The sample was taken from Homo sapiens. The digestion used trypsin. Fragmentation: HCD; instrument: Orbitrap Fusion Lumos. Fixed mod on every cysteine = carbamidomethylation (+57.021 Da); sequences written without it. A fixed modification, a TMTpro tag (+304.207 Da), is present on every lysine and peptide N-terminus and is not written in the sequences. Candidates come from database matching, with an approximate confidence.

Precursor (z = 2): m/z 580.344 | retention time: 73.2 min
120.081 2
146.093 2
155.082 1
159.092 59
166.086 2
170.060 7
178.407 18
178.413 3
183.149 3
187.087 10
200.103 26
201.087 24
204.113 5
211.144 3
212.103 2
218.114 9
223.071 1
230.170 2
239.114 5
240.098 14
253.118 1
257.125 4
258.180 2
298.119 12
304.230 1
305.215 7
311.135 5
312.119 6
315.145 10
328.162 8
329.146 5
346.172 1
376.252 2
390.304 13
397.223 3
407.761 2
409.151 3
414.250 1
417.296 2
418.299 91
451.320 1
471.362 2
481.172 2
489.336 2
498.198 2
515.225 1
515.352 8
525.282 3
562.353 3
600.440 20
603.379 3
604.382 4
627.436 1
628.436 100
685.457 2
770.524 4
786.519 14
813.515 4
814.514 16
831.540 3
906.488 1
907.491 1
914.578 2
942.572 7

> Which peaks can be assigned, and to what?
[(218.114, "y2+"), (346.172, "y3+"), (418.299, "b1+"), (515.352, "b2+"), (628.436, "b3+"), (814.514, "b4+"), (942.572, "b5+"), (200.103, "y2-H2O+"), (201.087, "y2-NH3+"), (328.162, "y3-H2O+"), (329.146, "y3-NH3+"), (515.225, "y4-NH3+"), (390.304, "a1+"), (600.440, "a3+"), (786.519, "a4+"), (914.578, "a5+"), (183.149, "int PL-CO"), (211.144, "int PL"), (257.125, "int QQ"), (315.145, "int WQ"), (397.223, "int PLW"), (525.282, "int PLWQ"), (159.092, "immonium W"), (305.215, "tag ion")]

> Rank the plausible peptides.
LPLWQQA
P(correct): 95%
Competing matches: none in contention

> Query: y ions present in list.
y2 and y3.

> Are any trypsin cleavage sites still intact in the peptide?
None.

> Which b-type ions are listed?
b1, b2, b3, b4 and b5.

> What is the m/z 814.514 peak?
Peak at m/z 814.514, assigned b4+: the first 4 residues (LPLW), charge 1+.